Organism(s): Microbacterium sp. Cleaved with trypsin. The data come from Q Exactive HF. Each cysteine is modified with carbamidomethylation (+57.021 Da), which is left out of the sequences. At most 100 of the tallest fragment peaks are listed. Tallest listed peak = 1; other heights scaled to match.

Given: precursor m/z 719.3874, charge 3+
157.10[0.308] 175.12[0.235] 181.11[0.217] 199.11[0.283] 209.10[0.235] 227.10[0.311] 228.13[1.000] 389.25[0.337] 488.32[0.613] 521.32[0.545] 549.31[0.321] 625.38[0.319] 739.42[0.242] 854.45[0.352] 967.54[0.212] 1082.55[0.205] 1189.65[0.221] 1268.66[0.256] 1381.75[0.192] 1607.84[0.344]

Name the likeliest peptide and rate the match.
GVALAHPELSVDLDNHVITR
Est. probability: 99%

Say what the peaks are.
157.10: b2 | 175.12: y1 | 181.11: internal AH-28 | 199.11: internal PE-28 | 209.10: internal AH | 227.10: internal PE | 228.13: b3 | 389.25: y3 | 488.32: y4 | 521.32: a6 | 549.31: b6 | 625.38: y5 | 739.42: y6 | 854.45: y7 | 967.54: y8 | 1268.66: y11 | 1381.75: y12 | 1607.84: y14

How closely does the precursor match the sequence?
theoretical_mz=719.3868; error=+0.8 ppm.

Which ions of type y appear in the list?
y1, y3, y4, y5, y6, y7, y8, y11, y12 and y14.

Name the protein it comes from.
phosphoenolpyruvate--glycerone phosphotransferase (dhaK, A0AAJ6AQX5, Microbacterium maritypicum), residues 18 to 37.

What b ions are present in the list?
b2, b3 and b6.